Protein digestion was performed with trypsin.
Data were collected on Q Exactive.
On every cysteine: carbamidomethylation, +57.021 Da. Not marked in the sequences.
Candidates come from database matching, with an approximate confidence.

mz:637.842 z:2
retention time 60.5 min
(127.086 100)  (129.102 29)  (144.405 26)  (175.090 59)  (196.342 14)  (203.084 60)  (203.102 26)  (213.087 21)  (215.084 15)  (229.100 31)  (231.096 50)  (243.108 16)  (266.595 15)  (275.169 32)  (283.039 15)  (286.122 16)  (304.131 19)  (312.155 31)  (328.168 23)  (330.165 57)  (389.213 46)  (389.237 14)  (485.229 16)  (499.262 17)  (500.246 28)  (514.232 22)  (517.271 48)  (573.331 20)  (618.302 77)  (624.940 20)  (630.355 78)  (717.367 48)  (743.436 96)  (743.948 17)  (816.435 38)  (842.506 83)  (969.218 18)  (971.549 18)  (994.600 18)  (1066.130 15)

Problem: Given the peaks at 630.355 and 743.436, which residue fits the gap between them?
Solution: The peaks are 113.081 apart, matching leucine or isoleucine (L/I) with residue mass 113.084.

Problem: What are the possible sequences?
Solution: {"AMTEVLLQNGAK": 0.99}

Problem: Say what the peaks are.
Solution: 275.169 y3, 389.213 y4, 517.271 y5, 630.355 y6, 743.436 y7, 842.506 y8, 971.549 y9, 203.084 b2, 304.131 b3, 129.102 y1-H2O, 500.246 y5-NH3, 286.122 b3-H2O, 514.232 b5-H2O, 175.090 a2, 203.102 int(TE-CO), 213.087 int(TE-H2O), 231.096 int(TE), 243.108 int(QN), 312.155 int(TEV-H2O), 330.165 int(TEV)